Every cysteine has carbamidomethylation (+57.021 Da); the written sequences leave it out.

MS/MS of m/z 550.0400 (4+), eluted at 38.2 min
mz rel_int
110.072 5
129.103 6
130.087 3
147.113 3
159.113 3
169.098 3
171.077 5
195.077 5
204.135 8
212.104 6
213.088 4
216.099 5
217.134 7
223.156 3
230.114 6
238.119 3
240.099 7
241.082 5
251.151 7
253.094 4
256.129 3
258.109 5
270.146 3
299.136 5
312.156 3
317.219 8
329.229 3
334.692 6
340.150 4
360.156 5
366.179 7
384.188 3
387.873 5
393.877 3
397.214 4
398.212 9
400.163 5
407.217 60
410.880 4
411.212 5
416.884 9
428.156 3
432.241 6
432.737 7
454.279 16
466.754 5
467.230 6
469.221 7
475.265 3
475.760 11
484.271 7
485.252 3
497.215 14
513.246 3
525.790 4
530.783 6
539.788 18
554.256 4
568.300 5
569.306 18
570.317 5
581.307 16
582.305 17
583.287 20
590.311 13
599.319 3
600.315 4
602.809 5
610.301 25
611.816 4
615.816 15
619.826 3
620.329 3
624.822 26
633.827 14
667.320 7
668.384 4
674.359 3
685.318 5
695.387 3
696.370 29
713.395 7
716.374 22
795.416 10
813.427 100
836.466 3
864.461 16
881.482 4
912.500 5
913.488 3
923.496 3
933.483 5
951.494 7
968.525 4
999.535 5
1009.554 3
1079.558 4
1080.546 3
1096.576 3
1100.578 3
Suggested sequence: QEVSRIPASQTSVPFDHLGK via the M+1 peak (fair); alternatively QEVSRIPASQ(deam)TSVPFDHLGK (speculative)
What each peak is, assuming the first: y1 (147.11), y2 (204.14), y3 (317.22), y3++ (159.11), y4 (454.28), y5 (569.31), y6 (716.37), y7 (813.43), y7++ (407.22), y8 (912.50), y9 (999.54), y10 (1100.58), b2 (258.11), b5 (600.32), b6 (713.40), b8 (881.48), b9 (968.53), b10 (1096.58), b11++ (599.32), y1-H2O (129.10), y1-NH3 (130.09), y7-H2O (795.42), y7-H2O++ (398.21), b2-H2O (240.10), b2-NH3 (241.08), b3-NH3 (340.15), b5-H2O (582.31), b5-NH3 (583.29), b6-H2O (695.39), b6-NH3 (696.37), b7-NH3++ (397.21), b8-NH3 (864.46), b8-H2O++ (432.24), b8-NH3++ (432.74), b9-NH3 (951.49), b9-H2O++ (475.76), b10-NH3 (1079.56), b10-H2O++ (539.79), b11-H2O++ (590.31), b12-H2O++ (633.83), a2 (230.11), PA internal (169.10), SQ internal (216.10), HL-CO internal (223.16), PAS-H2O internal (238.12), HL internal (251.15), DH internal (253.09), PAS internal (256.13), PFD internal (360.16), DHL internal (366.18), PASQ internal (384.19), FDH internal (400.16), PFDH internal (497.22), FDHL internal (513.25), PFDHL internal (610.30), PFDHLG internal (667.32), imm. H (110.07)

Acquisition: Sample from Homo sapiens. Enzyme: trypsin. The experiment used HCD for fragmentation.